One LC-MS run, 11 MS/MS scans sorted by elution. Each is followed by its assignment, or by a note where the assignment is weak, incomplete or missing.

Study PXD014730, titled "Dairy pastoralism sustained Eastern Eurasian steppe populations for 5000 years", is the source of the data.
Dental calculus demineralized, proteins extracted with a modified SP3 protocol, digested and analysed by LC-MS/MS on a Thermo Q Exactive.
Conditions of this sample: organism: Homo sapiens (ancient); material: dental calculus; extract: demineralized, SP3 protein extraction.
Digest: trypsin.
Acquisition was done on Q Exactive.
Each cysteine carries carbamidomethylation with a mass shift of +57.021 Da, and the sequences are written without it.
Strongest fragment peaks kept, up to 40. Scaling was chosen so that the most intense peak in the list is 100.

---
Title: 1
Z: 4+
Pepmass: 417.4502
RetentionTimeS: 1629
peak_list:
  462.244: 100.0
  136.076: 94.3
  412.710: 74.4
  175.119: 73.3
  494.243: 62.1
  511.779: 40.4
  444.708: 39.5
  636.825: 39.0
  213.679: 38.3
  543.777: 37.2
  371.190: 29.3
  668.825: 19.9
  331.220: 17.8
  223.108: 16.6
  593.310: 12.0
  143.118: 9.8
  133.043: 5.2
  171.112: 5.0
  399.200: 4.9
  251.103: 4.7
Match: LGCSYVVM[+15.9949]GHSERR
Estimated probability: 0.99
Error: +0.1 ppm | Matched intensity: 92% | Bond coverage: 8 of 13 | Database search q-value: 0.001
Marked peaks: 133.04 [Imm-C(cam)] | 136.08 [Imm-Y] | 143.12 [a2] | 171.11 [b2] | 175.12 [y1] | 223.11 [internal-SY-CO] | 251.10 [internal-SY] | 331.22 [y2] | 371.19 [y6^2] | 412.71 [y7-CH4SO^2] | 444.71 [y7^2] | 462.24 [y8-CH4SO^2] | 494.24 [y8^2] | 511.78 [y9-CH4SO^2] | 543.78 [y9^2] | 636.83 [y11-CH4SO^2] | 668.83 [y11^2]

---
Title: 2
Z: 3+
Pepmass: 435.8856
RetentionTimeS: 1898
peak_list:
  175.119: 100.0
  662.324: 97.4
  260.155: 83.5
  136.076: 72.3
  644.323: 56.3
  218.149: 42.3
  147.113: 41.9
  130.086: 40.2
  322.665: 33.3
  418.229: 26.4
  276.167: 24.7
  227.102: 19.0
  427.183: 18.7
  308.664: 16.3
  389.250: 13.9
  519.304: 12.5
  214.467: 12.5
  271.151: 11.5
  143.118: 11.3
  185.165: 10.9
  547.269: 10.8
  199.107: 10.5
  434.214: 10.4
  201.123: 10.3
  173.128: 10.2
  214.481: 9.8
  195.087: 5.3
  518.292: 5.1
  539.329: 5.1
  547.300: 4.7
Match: GGRYLDPEAEAK
Estimated probability: 0.99
Error: -0.8 ppm | Matched intensity: 63% | Bond coverage: 8 of 11 | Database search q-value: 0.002
Marked peaks: 130.09 [y1-NH3] | 136.08 [Imm-Y] | 147.11 [y1] | 199.11 [internal-PE-CO] | 201.12 [y2-NH3] | 218.15 [y2] | 227.10 [internal-PE] | 271.15 [b3] | 322.67 [y6^2] | 418.23 [y4] | 427.18 [internal-PEAE] | 434.21 [b4] | 519.30 [a5] | 547.27 [y5] | 547.30 [b5] | 644.32 [y6] | 662.32 [b6]

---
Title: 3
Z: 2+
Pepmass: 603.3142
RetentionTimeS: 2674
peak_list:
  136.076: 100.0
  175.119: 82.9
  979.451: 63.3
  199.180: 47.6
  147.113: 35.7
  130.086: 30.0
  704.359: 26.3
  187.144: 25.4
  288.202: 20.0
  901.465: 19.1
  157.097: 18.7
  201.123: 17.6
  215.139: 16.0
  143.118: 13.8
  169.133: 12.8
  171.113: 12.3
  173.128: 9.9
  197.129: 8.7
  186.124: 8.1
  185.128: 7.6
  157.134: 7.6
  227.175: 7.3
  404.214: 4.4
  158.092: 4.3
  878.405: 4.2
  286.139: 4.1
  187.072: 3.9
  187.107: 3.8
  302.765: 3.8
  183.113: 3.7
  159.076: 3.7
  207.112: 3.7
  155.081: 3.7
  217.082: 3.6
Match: none found

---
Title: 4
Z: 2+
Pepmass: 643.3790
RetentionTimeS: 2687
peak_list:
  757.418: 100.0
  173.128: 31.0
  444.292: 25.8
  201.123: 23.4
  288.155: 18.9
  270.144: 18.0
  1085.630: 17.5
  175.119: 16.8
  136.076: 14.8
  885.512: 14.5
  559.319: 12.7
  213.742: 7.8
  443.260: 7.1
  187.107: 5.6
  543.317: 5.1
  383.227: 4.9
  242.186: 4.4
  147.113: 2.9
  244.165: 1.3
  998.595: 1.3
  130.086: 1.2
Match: TVSLKPTDGLVR
Estimated probability: 0.99
Error: +2.6 ppm | Matched intensity: 92% | Bond coverage: 7 of 11 | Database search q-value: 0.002
Marked peaks: 173.13 [a2] | 175.12 [y1] | 187.11 [internal-VS] | 201.12 [b2] | 242.19 [internal-LK] | 270.14 [b3-H2O] | 288.16 [b3] | 383.23 [b4-H2O] | 443.26 [y8^2] | 444.29 [y4] | 543.32 [y10^2] | 559.32 [y5] | 757.42 [y7] | 885.51 [y8] | 998.60 [y9] | 1085.63 [y10]

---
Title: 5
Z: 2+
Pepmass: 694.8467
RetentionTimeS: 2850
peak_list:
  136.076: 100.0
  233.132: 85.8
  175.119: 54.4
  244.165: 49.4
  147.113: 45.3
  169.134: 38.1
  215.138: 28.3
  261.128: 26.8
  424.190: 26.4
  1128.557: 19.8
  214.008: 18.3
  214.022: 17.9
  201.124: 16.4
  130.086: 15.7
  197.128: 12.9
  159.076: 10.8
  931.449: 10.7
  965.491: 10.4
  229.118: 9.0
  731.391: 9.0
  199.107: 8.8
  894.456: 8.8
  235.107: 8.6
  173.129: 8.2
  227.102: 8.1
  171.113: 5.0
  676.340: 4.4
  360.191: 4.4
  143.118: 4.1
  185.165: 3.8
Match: M[+15.9949]LYAYSEATVPK
Estimated probability: 0.99
Error: +6.8 ppm | Matched intensity: 67% | Bond coverage: 6 of 11 | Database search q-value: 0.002
Marked peaks: 130.09 [y1-NH3] | 136.08 [Imm-Y] | 147.11 [y1] | 173.13 [internal-TV-CO] | 197.13 [b2-CH4SO] | 201.12 [internal-TV] | 233.13 [a2] | 235.11 [internal-YA] | 244.17 [y2] | 261.13 [b2] | 360.19 [b3-CH4SO] | 424.19 [b3] | 731.39 [y7] | 894.46 [y8] | 965.49 [y9] | 1128.56 [y10]

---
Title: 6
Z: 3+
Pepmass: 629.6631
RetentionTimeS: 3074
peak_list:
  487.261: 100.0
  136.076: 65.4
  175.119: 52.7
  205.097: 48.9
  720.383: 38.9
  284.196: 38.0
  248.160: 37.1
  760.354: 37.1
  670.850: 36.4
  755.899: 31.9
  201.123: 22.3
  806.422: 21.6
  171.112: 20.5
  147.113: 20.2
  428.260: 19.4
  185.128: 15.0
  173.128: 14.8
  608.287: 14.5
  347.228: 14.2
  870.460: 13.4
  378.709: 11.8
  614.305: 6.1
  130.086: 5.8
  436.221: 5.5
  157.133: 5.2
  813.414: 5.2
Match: none found

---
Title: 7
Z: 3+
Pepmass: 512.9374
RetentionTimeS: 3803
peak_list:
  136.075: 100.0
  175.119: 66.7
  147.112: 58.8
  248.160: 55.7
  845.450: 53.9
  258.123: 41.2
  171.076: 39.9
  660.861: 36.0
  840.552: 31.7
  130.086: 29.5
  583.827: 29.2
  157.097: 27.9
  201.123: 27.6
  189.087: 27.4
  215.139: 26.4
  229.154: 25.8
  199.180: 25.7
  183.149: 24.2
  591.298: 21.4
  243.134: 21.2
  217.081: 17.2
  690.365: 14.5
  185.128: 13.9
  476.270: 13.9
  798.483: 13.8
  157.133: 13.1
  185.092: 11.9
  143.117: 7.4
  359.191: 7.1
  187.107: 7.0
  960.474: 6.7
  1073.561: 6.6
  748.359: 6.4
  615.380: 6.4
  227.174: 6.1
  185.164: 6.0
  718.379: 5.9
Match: TDFDRLVVDVETK
Estimated probability: 0.99
Error: +4.7 ppm | Matched intensity: 31% | Bond coverage: 8 of 12 | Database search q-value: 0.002
Marked peaks: 130.09 [y1-NH3] | 147.11 [y1] | 189.09 [a2] | 217.08 [b2] | 248.16 [y2] | 359.19 [y3-H2O] | 476.27 [y4] | 591.30 [y5] | 660.86 [y11^2] | 690.37 [y6] | 718.38 [y12^2] | 748.36 [b6]

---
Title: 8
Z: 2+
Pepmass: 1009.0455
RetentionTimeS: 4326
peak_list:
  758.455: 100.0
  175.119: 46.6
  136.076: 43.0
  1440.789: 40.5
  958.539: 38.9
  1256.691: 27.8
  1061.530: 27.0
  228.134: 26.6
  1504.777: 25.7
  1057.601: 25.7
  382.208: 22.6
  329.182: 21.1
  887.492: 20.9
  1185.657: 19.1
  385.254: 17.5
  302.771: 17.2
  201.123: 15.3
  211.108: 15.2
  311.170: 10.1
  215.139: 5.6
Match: VQSAITMTQVAEPYIPLR
Estimated probability: 0.90
Error: +2.5 ppm | Matched intensity: 69% | Bond coverage: 8 of 17 | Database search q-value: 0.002
Marked peaks: 136.08 [Imm-Y] | 175.12 [y1] | 211.11 [b2-NH3] | 215.14 [internal-IT] | 228.13 [b2] | 311.17 [internal-TQV-H2O] | 329.18 [internal-TQV] | 385.25 [y3] | 758.46 [y6] | 887.49 [y7] | 958.54 [y8] | 1057.60 [y9] | 1185.66 [y10]

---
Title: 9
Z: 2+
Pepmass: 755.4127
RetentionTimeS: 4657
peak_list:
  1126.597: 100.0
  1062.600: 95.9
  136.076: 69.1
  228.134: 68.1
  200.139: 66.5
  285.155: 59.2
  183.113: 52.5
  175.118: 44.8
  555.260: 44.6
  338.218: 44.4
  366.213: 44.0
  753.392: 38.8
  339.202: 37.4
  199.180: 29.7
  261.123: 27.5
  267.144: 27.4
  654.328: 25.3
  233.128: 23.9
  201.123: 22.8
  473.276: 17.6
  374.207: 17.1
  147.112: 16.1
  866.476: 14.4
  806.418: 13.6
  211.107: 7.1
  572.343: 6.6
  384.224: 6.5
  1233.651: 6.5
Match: QVGVPYIVVYMNK
Estimated probability: 0.99
Error: +3.1 ppm | Matched intensity: 66% | Bond coverage: 8 of 12 | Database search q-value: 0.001
Marked peaks: 136.08 [Imm-Y] | 147.11 [y1] | 200.14 [a2] | 211.11 [b2-NH3] | 228.13 [b2] | 233.13 [internal-PY-CO] | 261.12 [internal-PY] | 267.14 [b3-H2O] | 285.16 [b3] | 366.21 [b4-H2O] | 374.21 [internal-PYI] | 384.22 [b4] | 473.28 [internal-VPYI] | 555.26 [y4] | 572.34 [internal-PYIVV] | 654.33 [y5] | 753.39 [y6] | 866.48 [y7] | 1126.60 [y9]

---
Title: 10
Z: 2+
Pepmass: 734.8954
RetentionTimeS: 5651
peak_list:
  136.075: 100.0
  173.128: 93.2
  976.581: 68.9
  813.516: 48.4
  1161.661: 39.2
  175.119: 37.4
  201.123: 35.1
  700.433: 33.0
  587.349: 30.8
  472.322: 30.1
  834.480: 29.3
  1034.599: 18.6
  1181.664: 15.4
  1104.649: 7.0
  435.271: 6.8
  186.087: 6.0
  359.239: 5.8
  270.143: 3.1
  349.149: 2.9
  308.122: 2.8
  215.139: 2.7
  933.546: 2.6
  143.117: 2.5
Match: SGYGQYLLGLLER
Estimated probability: 0.99
Error: +2.8 ppm | Matched intensity: 61% | Bond coverage: 7 of 12 | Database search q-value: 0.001
Marked peaks: 136.08 [Imm-Y] | 175.12 [y1] | 186.09 [internal-GQ] | 308.12 [b3] | 349.15 [internal-YGQ] | 587.35 [y5] | 700.43 [y6] | 813.52 [y7] | 976.58 [y8] | 1104.65 [y9] | 1161.66 [y10]

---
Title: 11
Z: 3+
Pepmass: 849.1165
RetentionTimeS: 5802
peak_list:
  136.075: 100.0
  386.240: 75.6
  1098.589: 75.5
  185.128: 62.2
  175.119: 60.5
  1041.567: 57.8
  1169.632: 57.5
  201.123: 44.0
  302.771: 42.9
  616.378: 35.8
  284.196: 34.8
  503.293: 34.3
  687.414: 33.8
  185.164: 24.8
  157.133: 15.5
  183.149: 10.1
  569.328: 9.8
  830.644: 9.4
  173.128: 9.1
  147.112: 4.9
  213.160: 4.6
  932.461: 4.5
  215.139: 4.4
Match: ALVVADLPFGTYEAGPEQALASAVR
Estimated probability: 0.90
Error: +2.1 ppm | Matched intensity: 75% | Bond coverage: 11 of 24 | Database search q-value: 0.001
Marked peaks: 136.08 [Imm-Y] | 157.13 [a2] | 175.12 [y1] | 185.13 [b2] | 185.16 [internal-LV-CO] | 213.16 [internal-LV] | 284.20 [b3] | 503.29 [y5] | 569.33 [b6] | 616.38 [y6] | 687.41 [y7] | 932.46 [y18^2] | 1041.57 [y10] | 1098.59 [y11] | 1169.63 [y12]